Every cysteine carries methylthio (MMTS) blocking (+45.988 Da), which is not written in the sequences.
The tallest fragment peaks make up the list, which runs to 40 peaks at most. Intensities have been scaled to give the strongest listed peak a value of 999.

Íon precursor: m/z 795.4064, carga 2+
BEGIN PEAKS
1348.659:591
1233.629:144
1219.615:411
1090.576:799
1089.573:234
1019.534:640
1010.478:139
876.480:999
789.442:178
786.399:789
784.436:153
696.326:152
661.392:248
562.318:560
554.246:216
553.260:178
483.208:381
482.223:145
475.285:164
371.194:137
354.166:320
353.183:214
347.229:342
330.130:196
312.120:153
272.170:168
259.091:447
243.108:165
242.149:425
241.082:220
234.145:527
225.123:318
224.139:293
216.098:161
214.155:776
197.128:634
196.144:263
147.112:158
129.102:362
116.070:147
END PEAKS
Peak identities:
- y1 +K, 147.112
- y2 +S, 234.145
- y3 +L, 347.229
- y4 +Q, 475.285
- y5 +S, 562.318
- y6 +V, 661.392
- y7 +Q, 789.442
- y8 +S, 876.480
- y9 +E[Methyl], 1019.534
- y10 +A, 1090.576
- y11 +E, 1219.615
- y12 +E, 1348.659
- b2 +QL, 242.149
- b3 +E, 371.194
- y1-H2O, 129.102
- b2-H2O, 224.139
- b2-NH3, 225.123
- b3-H2O, 353.183
- b3-NH3, 354.166
- b4-H2O, 482.223
- b4-NH3, 483.208
- b5-H2O, 553.260
- b5-NH3, 554.246
- b6-H2O, 696.326
- b9-H2O, 1010.478
- a2, 214.155
- parent-H2O²⁺, 786.399
- internal SQ, 216.098
- internal EE-H2O, 241.082
- internal EE, 259.091
- internal EEA-H2O, 312.120
- internal EEA, 330.130
Rank 1: QLEEAE[Methyl]SQVSQLSK, 0.90
Formula: C66H112N18O27; Calculated mass: 1588.7944 Da; Mass error: +2.4 ppm; Backbone bonds with an ion: 12 of 13; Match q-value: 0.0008; Measured neutral mass: 1588.798 Da

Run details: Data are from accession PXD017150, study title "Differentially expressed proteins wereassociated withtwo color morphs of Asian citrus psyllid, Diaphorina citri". The sample was sourced from Diaphorina citri. Digested with trypsin. Acquired on Q Exactive.